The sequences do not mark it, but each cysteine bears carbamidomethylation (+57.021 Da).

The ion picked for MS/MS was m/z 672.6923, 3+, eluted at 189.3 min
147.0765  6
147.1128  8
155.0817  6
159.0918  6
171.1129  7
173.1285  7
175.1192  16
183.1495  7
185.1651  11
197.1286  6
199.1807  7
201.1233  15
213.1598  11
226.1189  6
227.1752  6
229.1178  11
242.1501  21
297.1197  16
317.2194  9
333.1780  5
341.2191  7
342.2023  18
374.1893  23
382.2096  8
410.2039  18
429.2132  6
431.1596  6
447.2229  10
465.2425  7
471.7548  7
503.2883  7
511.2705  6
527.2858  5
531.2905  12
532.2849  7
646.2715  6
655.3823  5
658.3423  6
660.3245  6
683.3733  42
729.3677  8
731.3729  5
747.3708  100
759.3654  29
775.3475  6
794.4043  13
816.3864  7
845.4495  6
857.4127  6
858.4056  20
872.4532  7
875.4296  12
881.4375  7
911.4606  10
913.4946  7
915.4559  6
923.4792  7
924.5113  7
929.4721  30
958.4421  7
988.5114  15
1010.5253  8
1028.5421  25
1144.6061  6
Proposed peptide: IGPEYAGALGVLQPM[Oxidation]ADGLK 99%
Molecular formula: C90H146N22O28S; Theoretical neutral mass: 2015.0398 Da; Error: +7.6 ppm; Explained intensity: 62%; Bond coverage: 10 of 19; Neutral mass: 2015.055 Da; Order not shown by the fragments: I1-G2, P3-A8, P14-M15, A16-D17, G18-L19
Peak identities:
ion	m/z
y1	147.1128
int. GP	155.0817
b2	171.1129
int. VL-CO	185.1651
int. VL	213.1598
int. QP	226.1189
int. LQ	242.1501
y3	317.2194
int. VLQ	341.2191
y7^2	374.1893
y8-H2O^2	429.2132
int. PM[Oxidation]AD	431.1596
y5	503.2883
y7-CH4SO	683.3733
y7-H2O	729.3677
a8	731.3729
y7	747.3708
b8	759.3654
y8-H2O	857.4127
y8-NH3	858.4056
b9	872.4532
y8	875.4296
b10-H2O	911.4606
y18^2	923.4792
y9-CH4SO	924.5113
b10	929.4721
y9	988.5114
b11-H2O	1010.5253
b11	1028.5421
y11	1144.6061

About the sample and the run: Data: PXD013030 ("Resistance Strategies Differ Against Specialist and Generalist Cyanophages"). Recorded for this sample: organism: Synechococcus; treatment: cyanophage infection. Digestion was done with trypsin. Which instrument and fragmentation? Q Exactive and HCD.